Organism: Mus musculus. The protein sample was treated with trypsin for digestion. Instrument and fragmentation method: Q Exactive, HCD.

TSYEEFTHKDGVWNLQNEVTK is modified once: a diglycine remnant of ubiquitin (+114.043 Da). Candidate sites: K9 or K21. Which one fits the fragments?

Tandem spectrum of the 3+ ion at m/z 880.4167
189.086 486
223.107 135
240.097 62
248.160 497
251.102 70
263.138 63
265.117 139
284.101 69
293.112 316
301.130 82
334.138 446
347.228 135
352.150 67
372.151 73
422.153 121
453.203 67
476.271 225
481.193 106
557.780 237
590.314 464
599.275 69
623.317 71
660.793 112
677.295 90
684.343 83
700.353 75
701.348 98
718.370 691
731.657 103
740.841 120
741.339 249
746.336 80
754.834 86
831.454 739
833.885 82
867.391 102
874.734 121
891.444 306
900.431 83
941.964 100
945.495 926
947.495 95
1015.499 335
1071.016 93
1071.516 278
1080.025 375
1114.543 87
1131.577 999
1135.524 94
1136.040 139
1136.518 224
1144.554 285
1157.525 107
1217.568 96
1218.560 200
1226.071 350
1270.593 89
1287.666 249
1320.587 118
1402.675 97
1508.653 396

ion(s): y6 at 718.370, y7 at 831.454 and y9 at 1131.577 | fits: K9 | does not fit: K21. It is on K9, making the peptide TSYEEFTHK[GG]DGVWNLQNEVTK.

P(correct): 99%
Annotation: {"189.086": "b2", "223.107": "int(SY-CO)", "248.160": "y2", "251.102": "int(SY)", "265.117": "int(YE-CO)", "293.112": "int(YE)", "301.130": "int(WN)", "334.138": "b3-H2O", "347.228": "y3", "352.150": "b3", "372.151": "int(QNE)", "422.153": "int(YEE)", "476.271": "y4", "481.193": "b4", "557.780": "y9-NH3 2+", "590.314": "y5", "700.353": "y6-H2O", "701.348": "y6-NH3", "718.370": "y6", "754.834": "b12 2+", "831.454": "y7", "874.734": "parent-NH3 3+", "891.444": "y14 2+", "941.964": "y15 2+", "945.495": "y8", "1015.499": "y16 2+", "1071.016": "y17-H2O 2+", "1071.516": "y17-NH3 2+", "1080.025": "y17 2+", "1114.543": "y9-NH3", "1131.577": "y9", "1135.524": "y18-H2O 2+", "1136.040": "y18-NH3 2+", "1144.554": "y18 2+", "1217.568": "y19-NH3 2+", "1226.071": "y19 2+", "1287.666": "y11", "1402.675": "y12", "1508.653": "b12"}